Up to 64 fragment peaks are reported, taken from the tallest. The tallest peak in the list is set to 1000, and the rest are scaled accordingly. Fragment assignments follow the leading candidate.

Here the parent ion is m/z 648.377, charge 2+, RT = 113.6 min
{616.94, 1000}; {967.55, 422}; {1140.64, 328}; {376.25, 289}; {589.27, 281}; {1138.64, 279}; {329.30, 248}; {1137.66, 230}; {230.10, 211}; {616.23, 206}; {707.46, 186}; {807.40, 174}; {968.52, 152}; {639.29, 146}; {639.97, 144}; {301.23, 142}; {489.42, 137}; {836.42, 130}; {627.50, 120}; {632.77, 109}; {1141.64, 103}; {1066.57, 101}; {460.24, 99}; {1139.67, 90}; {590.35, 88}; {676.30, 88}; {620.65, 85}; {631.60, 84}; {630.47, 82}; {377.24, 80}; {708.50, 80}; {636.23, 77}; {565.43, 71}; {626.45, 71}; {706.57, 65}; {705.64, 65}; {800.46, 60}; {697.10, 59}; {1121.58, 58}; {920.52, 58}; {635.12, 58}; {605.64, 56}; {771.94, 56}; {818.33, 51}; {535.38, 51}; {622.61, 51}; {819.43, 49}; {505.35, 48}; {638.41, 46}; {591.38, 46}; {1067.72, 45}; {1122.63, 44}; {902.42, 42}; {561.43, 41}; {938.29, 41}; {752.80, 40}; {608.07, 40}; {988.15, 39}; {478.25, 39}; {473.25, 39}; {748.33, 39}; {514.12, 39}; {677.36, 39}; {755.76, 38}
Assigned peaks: y1 = 376.25, y2 = 489.42, y4 = 707.46, y5 = 836.42, y6 = 967.55, b1 = 329.30, b2 = 460.24, b3 = 589.27, b4 = 676.30, b5 = 807.40, b6 = 920.52, b6-H2O = 902.42, a1 = 301.23, a3 = 561.43, p-H2O²⁺ = 639.29, y1 13C = 377.24, b3 13C = 590.35, b4 13C = 677.36, y4 13C = 708.50, y6 13C = 968.52
Match: [TMT6plex]-VMESMLK[TMT6plex]
Certainty: near certain
Lower-ranked matches: none in contention
Modified residues: a TMT 6/10/11-plex tag on the N-terminus and a TMT 6/10/11-plex tag on K7
Elemental formula: C51[13C]8H104N10[15N]2O15S2
Theoretical neutral mass: 1294.7395 Da
Source protein: Retinoblastoma-associated protein (RB1, P06400)
Position in protein: 456-462
Taxon: Homo sapiens
Neutral mass: 1294.739 Da
Order not shown by the fragments: none

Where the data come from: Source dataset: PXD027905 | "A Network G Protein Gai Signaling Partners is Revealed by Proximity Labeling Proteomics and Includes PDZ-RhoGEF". organism=Homo sapiens. Protease for the digest: trypsin. MS instrument: Orbitrap Fusion | fragmentation: CID. MS2 resolution: low (0.5 m/z tolerance).